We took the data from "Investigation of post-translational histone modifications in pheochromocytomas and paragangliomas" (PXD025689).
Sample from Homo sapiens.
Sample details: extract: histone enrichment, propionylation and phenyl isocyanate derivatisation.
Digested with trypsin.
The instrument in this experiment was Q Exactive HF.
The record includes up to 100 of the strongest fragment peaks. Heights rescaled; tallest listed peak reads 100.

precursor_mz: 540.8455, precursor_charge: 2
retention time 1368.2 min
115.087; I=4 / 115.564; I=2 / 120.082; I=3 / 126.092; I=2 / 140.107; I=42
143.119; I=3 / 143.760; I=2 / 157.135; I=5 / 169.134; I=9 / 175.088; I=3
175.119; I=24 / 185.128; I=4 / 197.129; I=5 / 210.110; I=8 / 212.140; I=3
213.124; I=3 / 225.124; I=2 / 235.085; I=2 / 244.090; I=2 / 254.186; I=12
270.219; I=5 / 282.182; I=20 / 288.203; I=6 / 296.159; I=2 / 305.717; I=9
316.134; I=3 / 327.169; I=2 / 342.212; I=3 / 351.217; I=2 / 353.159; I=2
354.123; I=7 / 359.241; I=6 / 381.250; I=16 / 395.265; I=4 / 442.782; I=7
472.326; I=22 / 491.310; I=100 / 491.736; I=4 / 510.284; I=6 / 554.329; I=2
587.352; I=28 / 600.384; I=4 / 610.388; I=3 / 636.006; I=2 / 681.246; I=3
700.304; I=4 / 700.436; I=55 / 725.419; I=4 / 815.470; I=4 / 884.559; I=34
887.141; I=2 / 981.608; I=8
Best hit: VPK(prop)LDLK(prop)R
Probability correct: 90%
Mods: propionylation on K3 and propionylation on K7 | Calculated mass: 1079.6703 Da | Precursor mass error: +5.7 ppm | Taxon: Homo sapiens | Measured neutral mass: 1079.676 Da | Order not fixed by the main ion series: none
Peaks accounted for:
a2 169.134
y1 175.119
b2 197.129
internal PK(prop)-CO 254.186
internal PK(prop) 282.182
y2-NH3 342.212
y2 359.241
b3 381.250
internal PK(prop)L 395.265
y6 2+ 442.782
y3 472.326
y7 2+ 491.310
y4 587.352
y5 700.436
y6 884.559
y7 981.608